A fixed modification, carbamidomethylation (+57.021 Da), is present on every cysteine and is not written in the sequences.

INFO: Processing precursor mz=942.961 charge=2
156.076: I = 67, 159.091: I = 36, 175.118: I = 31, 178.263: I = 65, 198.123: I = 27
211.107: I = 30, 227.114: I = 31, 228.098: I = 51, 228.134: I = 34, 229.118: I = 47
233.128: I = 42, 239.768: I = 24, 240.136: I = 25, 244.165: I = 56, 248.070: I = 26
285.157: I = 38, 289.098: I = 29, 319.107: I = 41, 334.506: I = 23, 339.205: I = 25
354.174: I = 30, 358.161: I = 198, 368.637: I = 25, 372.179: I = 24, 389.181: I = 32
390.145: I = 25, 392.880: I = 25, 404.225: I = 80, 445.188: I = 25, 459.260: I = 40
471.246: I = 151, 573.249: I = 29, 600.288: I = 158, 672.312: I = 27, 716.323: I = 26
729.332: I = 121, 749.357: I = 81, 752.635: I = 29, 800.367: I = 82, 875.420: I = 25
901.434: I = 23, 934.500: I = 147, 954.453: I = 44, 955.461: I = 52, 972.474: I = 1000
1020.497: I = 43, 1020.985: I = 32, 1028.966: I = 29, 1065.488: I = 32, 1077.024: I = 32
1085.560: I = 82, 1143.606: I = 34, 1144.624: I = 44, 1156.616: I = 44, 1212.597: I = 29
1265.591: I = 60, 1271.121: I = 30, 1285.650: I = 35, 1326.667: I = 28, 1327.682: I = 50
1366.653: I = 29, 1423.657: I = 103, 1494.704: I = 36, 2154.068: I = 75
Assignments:
| m/z | ion |
|---|---|
| 972.47 | y10 |
| 358.16 | b3 |
| 600.29 | b5 |
| 471.25 | b4 |
| 729.33 | b6 |
| 800.37 | b7 |
| 1085.56 | y11 |
| 404.23 | y4 |
| 229.12 | b2 |
| 1285.65 | y13 |
| 175.12 | y1 |
| 211.11 | b2-H2O |
| 875.42 | y9 |
| 372.18 | internal ELE |
Putative peptide: [+42.0106]-SVELEEALPPTSADGTAR (prob. 0.99)
Intensity explained: 50%; Cleavages seen: 10 of 17; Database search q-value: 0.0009

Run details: Sample source (organism): Mus musculus. Experimental condition: strain: EGFP-SSC cell line; material: spermatogonial stem cell lysate; treatment: H3S10ph peptide bait; time: 48 h differentiation co-culture; extract: biotin-streptavidin peptide pull-down, on-bead digest. The digest was prepared with trypsin. Mass spectrometer: Orbitrap Fusion Lumos. Note that fragments of known charge are reported as if singly charged.